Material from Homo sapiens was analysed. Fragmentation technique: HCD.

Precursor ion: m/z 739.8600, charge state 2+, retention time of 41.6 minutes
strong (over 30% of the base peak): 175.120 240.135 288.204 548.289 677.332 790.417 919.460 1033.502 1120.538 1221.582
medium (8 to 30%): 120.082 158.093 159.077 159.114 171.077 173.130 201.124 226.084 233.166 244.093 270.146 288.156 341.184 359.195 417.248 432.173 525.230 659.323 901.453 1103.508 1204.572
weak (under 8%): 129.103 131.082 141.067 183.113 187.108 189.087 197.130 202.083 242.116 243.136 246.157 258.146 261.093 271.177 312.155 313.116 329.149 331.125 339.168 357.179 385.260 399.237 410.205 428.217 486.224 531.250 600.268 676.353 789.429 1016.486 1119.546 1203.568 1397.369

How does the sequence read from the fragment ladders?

Precursor record: m/z 739.8600 | charge 2+ | neutral mass 1477.705 Da.

The y series is read from the C-terminus and starts from water plus a proton (19.018):
y1 175.120: +156.102 = R
y2 288.204: +113.084 = L/I
y3 417.248: +129.044 = possibly E
y4 548.289: +131.041 = M
y5 677.332: +129.043 = E
y6 790.417: +113.085 = L/I
y7 919.460: +129.043 = E
y8 1033.502: +114.042 = N
y9 1120.538: +87.036 = S
y10 1221.582: +101.044 = T
What remains between the final y ion and the whole peptide (MH+)? 257.13 = perhaps A + W, or E + K, or R + T (order unknown)

Reading the b ions from the N-terminus, with a proton (1.007) as the start:
b2 159.077: +158.070 = perhaps A + S, or G + T (order unknown)
b3 258.146: +99.069 = V
b4 359.195: +101.049 = T

Together the steps give <gap 158.070>VTSNELEM<gap 129.044>LR, with each open stretch written as its mass. L is written for L/I.

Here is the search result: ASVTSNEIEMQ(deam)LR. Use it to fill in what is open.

158.070 Da is AS, whose residues add up to 158.069.
129.044 Da is Q(deam), whose residues add up to 129.043.
Its calculated mass is 1477.708 Da, and the precursor gives 1477.705.

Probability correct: 0.90
Fragment ions: y1 (175.120), y2 (288.204), y3 (417.248), y4 (548.289), y5 (677.332), y6 (790.417), y7 (919.460), y8 (1033.502), y9 (1120.538), y10 (1221.582), b2 (159.077), b3 (258.146), b4 (359.195), y1-NH3 (158.093), y2-NH3 (271.177), y3-H2O (399.237), y5-H2O (659.323), y7-H2O (901.453), y8-NH3 (1016.486), y9-NH3 (1103.508), y10-H2O (1203.568), b2-H2O (141.067), b3-H2O (240.135), b4-H2O (341.184), b5-H2O (428.217), a2 (131.082), internal-SV-CO (159.114), internal-TS-H2O (171.077), internal-VT-CO (173.130), internal-VT-H2O (183.113), internal-SV (187.108), internal-TS (189.087), internal-VT (201.124), internal-SN (202.083), internal-NE-H2O (226.084), internal-EI (243.136), internal-NE (244.093), internal-EM (261.093), internal-SVT-H2O (270.146), internal-SVT (288.156), internal-SNE-H2O (313.116), internal-SNE (331.125), internal-NEI-H2O (339.168), internal-NEI (357.179), internal-TSNE (432.173), internal-NEIE (486.224)